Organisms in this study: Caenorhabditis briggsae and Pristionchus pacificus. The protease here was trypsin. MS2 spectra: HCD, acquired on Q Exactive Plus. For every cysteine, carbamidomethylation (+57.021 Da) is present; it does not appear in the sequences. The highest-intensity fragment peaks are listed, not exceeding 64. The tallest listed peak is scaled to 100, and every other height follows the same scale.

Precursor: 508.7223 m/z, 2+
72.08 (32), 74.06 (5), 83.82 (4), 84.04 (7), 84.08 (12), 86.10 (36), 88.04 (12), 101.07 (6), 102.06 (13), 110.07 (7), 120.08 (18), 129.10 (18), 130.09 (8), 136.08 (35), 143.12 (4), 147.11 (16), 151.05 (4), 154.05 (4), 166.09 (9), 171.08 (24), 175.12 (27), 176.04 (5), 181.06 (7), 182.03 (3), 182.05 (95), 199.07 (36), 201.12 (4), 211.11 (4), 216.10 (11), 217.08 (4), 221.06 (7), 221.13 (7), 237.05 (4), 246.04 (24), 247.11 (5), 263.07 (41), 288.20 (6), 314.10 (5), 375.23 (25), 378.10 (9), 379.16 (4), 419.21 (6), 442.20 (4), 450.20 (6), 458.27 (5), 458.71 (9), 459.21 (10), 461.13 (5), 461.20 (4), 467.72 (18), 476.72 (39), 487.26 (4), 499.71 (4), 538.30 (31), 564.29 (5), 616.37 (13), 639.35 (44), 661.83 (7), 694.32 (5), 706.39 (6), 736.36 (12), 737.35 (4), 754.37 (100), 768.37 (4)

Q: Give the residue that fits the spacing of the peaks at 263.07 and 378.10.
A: The gap comes to 115.03. The residue that fits is aspartate (D), residue mass 115.03.

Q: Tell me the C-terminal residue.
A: R, arginine.

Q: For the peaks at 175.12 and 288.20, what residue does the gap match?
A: A difference of 113.08 is observed; it matches leucine or isoleucine (L/I), residue mass 113.08.

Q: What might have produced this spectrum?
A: DM(ox)DTYSLR
Reliability: 99%

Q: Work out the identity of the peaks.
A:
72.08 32 ?
74.06 5 Imm-T
83.82 4 ?
84.04 7 ?
84.08 12 ?
86.10 36 Imm-L/I
88.04 12 a1
101.07 6 ?
102.06 13 ?
110.07 7 ?
120.08 18 ?
129.10 18 ?
130.09 8 ?
136.08 35 Imm-Y
143.12 4 ?
147.11 16 ?
151.05 4 ?
154.05 4 ?
166.09 9 ?
171.08 24 ?
175.12 27 y1
176.04 5 ?
181.06 7 ?
182.03 3 ?
182.05 95 ?
199.07 36 b2-CH4SO
201.12 4 internal SL
211.11 4 ?
216.10 11 ?
217.08 4 internal DT
221.06 7 ?
221.13 7 ?
237.05 4 ?
246.04 24 ?
247.11 5 ?
263.07 41 b2
288.20 6 y2
314.10 5 b3-CH4SO
375.23 25 y3
378.10 9 b3
379.16 4 ?
419.21 6 ?
442.20 4 y7-H2O²⁺
450.20 6 ?
458.27 5 ?
458.71 9 ?
459.21 10 ?
461.13 5 b4-H2O
461.20 4 ?
467.72 18 ?
476.72 39 p-CH4SO²⁺
487.26 4 ?
499.71 4 p-H2O²⁺
538.30 31 y4
564.29 5 ?
616.37 13 ?
639.35 44 y5
661.83 7 ?
694.32 5 ?
706.39 6 ?
736.36 12 y6-H2O
737.35 4 y6-NH3
754.37 100 y6
768.37 4 ?

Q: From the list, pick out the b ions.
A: b2 and b3.